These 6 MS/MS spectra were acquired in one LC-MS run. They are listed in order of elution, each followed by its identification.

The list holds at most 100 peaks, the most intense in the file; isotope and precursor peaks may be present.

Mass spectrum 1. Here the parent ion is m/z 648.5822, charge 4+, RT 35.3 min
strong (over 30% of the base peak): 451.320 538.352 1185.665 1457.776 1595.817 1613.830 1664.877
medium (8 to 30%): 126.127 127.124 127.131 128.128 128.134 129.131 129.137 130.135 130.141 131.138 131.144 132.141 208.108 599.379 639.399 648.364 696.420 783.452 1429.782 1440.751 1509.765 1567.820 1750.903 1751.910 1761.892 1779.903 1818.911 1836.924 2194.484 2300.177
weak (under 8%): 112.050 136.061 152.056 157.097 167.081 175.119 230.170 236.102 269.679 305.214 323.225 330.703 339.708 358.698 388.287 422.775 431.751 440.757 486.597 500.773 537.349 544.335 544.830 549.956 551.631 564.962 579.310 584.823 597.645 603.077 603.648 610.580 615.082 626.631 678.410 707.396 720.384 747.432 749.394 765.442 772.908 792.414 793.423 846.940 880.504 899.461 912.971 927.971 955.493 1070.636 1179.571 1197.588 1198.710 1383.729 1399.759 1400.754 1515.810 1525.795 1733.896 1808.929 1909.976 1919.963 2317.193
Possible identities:
1. [+304.2071]-RVQRPEDASGGSS[+79.9663]PSGTSK[+304.2071], probability 0.95
Molecular formula: C91[13C]14H178N29[15N]4O40P
Ion assignments: 1613.830 is b13-98 | 1457.776 is b11 | 538.352 is y2 | 1185.665 is b7 | 451.320 is y1 | 696.420 is y4 | 129.131 is tag reporter | 130.141 is tag reporter | 132.141 is tag reporter | 130.135 is tag reporter | 128.134 is tag reporter | 131.144 is tag reporter | 131.138 is tag reporter | 1440.751 is b11-17 | 129.137 is tag reporter | 127.131 is tag reporter | 1429.782 is a11 | 127.124 is tag reporter | 639.399 is y3 | 128.128 is tag reporter | 783.452 is y5 | 126.127 is tag reporter | 765.442 is y5-18 | 305.214 is tag ion | 486.597 is b11^3+ | 1070.636 is b6 | 339.708 is y4-18^2+ | 1400.754 is b10 | 678.410 is y4-18 | 584.823 is b7-17^2+ | 1383.729 is b10-17 | 422.775 is b4^2+ | 772.908 is b12^2+ | 269.679 is y2^2+ | 440.757 is y6^2+ | 720.384 is b11-18^2+ | 880.504 is y6 | 899.461 is b15-98^2+ | 927.971 is b16-98^2+ | 431.751 is y6-18^2+

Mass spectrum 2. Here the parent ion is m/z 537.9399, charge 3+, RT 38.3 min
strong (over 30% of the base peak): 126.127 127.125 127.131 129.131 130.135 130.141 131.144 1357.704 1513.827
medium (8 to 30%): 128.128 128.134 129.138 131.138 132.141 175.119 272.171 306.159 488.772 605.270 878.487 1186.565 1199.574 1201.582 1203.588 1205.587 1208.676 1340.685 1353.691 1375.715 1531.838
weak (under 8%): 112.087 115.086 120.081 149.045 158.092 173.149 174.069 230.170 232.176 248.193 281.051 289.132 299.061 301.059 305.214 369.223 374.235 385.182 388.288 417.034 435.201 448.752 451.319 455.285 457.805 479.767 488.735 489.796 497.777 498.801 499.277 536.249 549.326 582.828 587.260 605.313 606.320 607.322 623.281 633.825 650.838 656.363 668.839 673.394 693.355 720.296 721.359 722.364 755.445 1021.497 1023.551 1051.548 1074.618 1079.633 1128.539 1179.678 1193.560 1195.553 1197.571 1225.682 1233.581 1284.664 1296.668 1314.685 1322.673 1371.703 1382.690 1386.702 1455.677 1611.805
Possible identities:
1. [+304.2071]-GK[+304.2071]DS[+79.9663]TEMR, probability 0.99
Molecular formula: C51[13C]14H113N14[15N]4O24PS
Ion assignments: 126.127 is tag reporter | 129.131 is tag reporter | 131.144 is tag reporter | 130.141 is tag reporter | 130.135 is tag reporter | 127.125 is tag reporter | 127.131 is tag reporter | 129.138 is tag reporter | 128.128 is tag reporter | 128.134 is tag reporter | 132.141 is tag reporter | 306.159 is y2 | 131.138 is tag reporter | 175.119 is y1 | 1208.676 is b6-98 | 605.270 is y5-98 | 536.249 is y4 | 455.285 is b3^2+ | 489.796 is b4-98^2+ | 158.092 is y1-17 | 1611.805 is precursor | 289.132 is y2-17 | 1079.633 is b5-98 | 305.214 is tag ion | 720.296 is y6-98 | 112.087 is Imm-R-17 | 435.201 is y3

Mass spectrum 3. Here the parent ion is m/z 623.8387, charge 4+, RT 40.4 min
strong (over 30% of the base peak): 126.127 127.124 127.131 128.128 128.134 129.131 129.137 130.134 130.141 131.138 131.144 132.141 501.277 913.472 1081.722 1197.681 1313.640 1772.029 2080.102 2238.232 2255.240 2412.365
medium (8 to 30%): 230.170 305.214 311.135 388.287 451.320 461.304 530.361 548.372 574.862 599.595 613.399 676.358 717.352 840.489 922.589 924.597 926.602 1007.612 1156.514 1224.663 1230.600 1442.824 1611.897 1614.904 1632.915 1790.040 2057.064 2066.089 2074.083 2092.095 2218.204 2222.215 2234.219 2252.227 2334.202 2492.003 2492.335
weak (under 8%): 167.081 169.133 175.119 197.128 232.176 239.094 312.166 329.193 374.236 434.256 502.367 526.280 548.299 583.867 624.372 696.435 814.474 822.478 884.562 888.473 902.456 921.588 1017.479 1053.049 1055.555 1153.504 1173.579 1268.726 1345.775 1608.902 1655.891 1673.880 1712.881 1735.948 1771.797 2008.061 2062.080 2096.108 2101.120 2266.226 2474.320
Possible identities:
1. [+304.2071]-ENQPEDRGT[+79.9663]PTK[+304.2071]K[+304.2071], probability 0.90
Molecular formula: C85[13C]21H178N23[15N]6O36P
Ion assignments: 1313.640 is b9-98 | 132.141 is tag reporter | 131.144 is tag reporter | 130.134 is tag reporter | 1081.722 is y4 | 130.141 is tag reporter | 129.131 is tag reporter | 131.138 is tag reporter | 126.127 is tag reporter | 129.137 is tag reporter | 128.134 is tag reporter | 128.128 is tag reporter | 127.124 is tag reporter | 127.131 is tag reporter | 2492.335 is precursor | 305.214 is tag ion | 451.320 is y1 | 1230.600 is b8 | 676.358 is b3 | 1017.479 is b6 | 902.456 is b5 | 434.256 is b1 | 1173.579 is b7 | 548.299 is b2

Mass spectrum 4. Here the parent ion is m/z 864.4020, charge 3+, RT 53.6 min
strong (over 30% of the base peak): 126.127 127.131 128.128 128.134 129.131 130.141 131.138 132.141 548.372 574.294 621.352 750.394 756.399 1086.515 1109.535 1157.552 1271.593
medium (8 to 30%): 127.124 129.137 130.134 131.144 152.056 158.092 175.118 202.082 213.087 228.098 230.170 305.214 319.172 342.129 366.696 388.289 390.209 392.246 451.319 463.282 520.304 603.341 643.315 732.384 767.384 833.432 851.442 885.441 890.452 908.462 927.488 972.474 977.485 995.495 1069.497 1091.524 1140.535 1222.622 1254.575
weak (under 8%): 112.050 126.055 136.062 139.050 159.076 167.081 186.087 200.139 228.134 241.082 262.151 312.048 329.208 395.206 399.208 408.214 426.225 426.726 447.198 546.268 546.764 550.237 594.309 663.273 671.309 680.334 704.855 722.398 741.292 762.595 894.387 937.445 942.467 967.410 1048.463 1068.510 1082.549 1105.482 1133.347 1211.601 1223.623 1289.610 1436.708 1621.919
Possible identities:
1. [+304.2071]-SAGTETGSNINANSELS[+79.9663]PSAGSR, probability 0.99
Molecular formula: C94[13C]7H169N30[15N]2O45P
Ion assignments: 574.294 is y6 | 750.394 is b5 | 1109.535 is b9 | 1271.593 is y13-98 | 127.131 is tag reporter | 126.127 is tag reporter | 621.352 is b4 | 756.399 is y8-98 | 1086.515 is y11-98 | 1157.552 is y12-98 | 128.134 is tag reporter | 130.141 is tag reporter | 132.141 is tag reporter | 131.138 is tag reporter | 128.128 is tag reporter | 129.131 is tag reporter | 851.442 is b6 | 127.124 is tag reporter | 972.474 is y10-98 | 130.134 is tag reporter | 129.137 is tag reporter | 643.315 is y7-98 | 890.452 is b7-18 | 131.144 is tag reporter | 520.304 is b3 | 995.495 is b8 | 977.485 is b8-18 | 319.172 is y3 | 392.246 is b1 | 603.341 is b4-18 | 175.118 is y1 | 908.462 is b7 | 463.282 is b2 | 305.214 is tag ion | 885.441 is y9-98 | 1222.622 is b10 | 833.432 is b6-18 | 1091.524 is b9-18 | 390.209 is y4 | 202.082 is internal SN | 158.092 is y1-17 | 732.384 is b5-18 | 1223.623 is b10 M+1 | 186.087 is internal NA | 159.076 is internal GT | 722.398 is a5 | 741.292 is y7 | 262.151 is y2 | 200.139 is internal NI-28 | 228.134 is internal NI

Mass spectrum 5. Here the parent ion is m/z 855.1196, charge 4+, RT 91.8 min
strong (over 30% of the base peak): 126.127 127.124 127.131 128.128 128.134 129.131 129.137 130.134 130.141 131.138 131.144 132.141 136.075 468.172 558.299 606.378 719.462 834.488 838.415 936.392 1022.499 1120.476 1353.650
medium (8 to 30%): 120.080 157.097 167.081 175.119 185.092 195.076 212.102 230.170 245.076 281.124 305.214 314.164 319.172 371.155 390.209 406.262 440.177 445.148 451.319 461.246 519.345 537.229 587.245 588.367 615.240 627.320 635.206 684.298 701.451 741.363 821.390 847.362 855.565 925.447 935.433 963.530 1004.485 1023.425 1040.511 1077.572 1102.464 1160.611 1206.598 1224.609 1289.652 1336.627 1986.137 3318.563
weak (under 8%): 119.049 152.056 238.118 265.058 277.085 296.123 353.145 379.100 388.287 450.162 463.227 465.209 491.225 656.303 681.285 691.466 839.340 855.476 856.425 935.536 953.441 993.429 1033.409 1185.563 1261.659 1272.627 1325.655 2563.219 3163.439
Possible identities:
1. [+304.2071]-TISIDENM[+15.9949]EPS[+79.9663]PTGDFYPSPNS[+79.9663]PAAGSR, probability 0.85
2. [+304.2071]-TISIDENM[+15.9949]EPSPT[+79.9663]GDFYPSPNS[+79.9663]PAAGSR, probability 0.10
Molecular formula: C133[13C]7H216N34[15N]2O57P2S
Ion assignments, assuming the first: 1022.499 is y11-98 | 558.299 is y6 | 936.392 is y9 | 838.415 is y9-98 | 1353.650 is b9 | 834.488 is b5 | 1120.476 is y11 | 136.075 is Imm-Y | 606.378 is b3 | 132.141 is tag reporter | 129.131 is tag reporter | 131.144 is tag reporter | 130.134 is tag reporter | 131.138 is tag reporter | 128.128 is tag reporter | 130.141 is tag reporter | 128.134 is tag reporter | 127.131 is tag reporter | 126.127 is tag reporter | 129.137 is tag reporter | 127.124 is tag reporter | 719.462 is b4 | 519.345 is b2 | 963.530 is b6 | 1077.572 is b7 | 1224.609 is b8 | 1289.652 is b9-64 | 120.080 is Imm-F | 635.206 is internal PS[+79.9663]PTGD | 627.320 is y7-98 | 406.262 is b1 | 1160.611 is b8-64 | 588.367 is b3-18 | 741.363 is y8-98 | 167.081 is internal PS-18 | 925.447 is y10-98 | 319.172 is y3 | 390.209 is y4 | 305.214 is tag ion | 371.155 is internal PTGD | 1023.425 is y10 | 701.451 is b4-18 | 1102.464 is y11-18 | 314.164 is y7-98^2+ | 1206.598 is b8-18 | 157.097 is internal PS-28 | 175.119 is y1 | 185.092 is internal PS | 245.076 is internal DE | 1336.627 is b9-17 | 212.102 is internal PN | 461.246 is y5 | 379.100 is internal PNS[+79.9663] | 1325.655 is a9 | 691.466 is a4 | 463.227 is y10-98^2+ | 265.058 is internal PS[+79.9663] | 839.340 is y8 | 1185.563 is y12-98 | 935.536 is a6 | 681.285 is internal PTGDFY | 277.085 is internal M[+15.9949]E

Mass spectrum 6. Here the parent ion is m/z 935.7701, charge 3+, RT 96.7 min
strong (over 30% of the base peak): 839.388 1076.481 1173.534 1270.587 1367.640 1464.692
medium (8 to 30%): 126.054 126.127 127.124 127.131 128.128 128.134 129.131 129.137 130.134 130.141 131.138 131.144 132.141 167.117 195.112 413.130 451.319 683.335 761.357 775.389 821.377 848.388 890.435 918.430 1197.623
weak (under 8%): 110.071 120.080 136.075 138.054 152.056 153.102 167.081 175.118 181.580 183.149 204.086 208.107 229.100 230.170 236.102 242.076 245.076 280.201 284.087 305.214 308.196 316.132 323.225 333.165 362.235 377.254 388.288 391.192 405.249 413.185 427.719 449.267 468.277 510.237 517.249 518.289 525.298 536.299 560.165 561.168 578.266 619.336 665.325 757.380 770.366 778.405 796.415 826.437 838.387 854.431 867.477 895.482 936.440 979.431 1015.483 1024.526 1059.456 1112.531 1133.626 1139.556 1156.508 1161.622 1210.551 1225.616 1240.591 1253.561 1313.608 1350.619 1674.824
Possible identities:
1. [+304.2071]-GSSM[+15.9949]SS[+79.9663]PPPLPPPPPMSPSWSER, probability 0.98
Molecular formula: C114[13C]7H187N28[15N]2O40PS2
Ion assignments: 1173.534 is y10 | 1270.587 is y11 | 1464.692 is y13 | 1367.640 is y12 | 1076.481 is y9 | 839.388 is b6-98 | 130.141 is tag reporter | 129.131 is tag reporter | 848.388 is y7 | 127.131 is tag reporter | 130.134 is tag reporter | 129.137 is tag reporter | 128.128 is tag reporter | 131.138 is tag reporter | 761.357 is y6 | 132.141 is tag reporter | 126.127 is tag reporter | 127.124 is tag reporter | 195.112 is internal PP | 128.134 is tag reporter | 131.144 is tag reporter | 683.335 is b4 | 167.117 is internal PP-28 | 979.431 is y8 | 536.299 is b3 | 175.118 is y1 | 405.249 is internal PPPL | 305.214 is tag ion | 1253.561 is y11-17 | 1156.508 is y10-17 | 619.336 is b4-64 | 449.267 is b2 | 1350.619 is y12-17 | 308.196 is internal PPL | 665.325 is b4-18 | 770.366 is b5 | 362.235 is b1 | 413.185 is internal PPMS | 518.289 is b3-18 | 510.237 is internal PPPMS | 578.266 is y10-18^2+ | 229.100 is internal PM | 1059.456 is y9-17 | 1674.824 is y15 | 391.192 is y3 | 316.132 is internal PMS

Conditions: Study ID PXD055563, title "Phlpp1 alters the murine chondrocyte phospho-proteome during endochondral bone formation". The sample analysed here came from Mus musculus. Sample details: material: chondrocytes; extract: phosphopeptide enriched (Fe-NTA); fraction: 08. Proteins were proteolysed with trypsin. MS instrument: Orbitrap Fusion Lumos.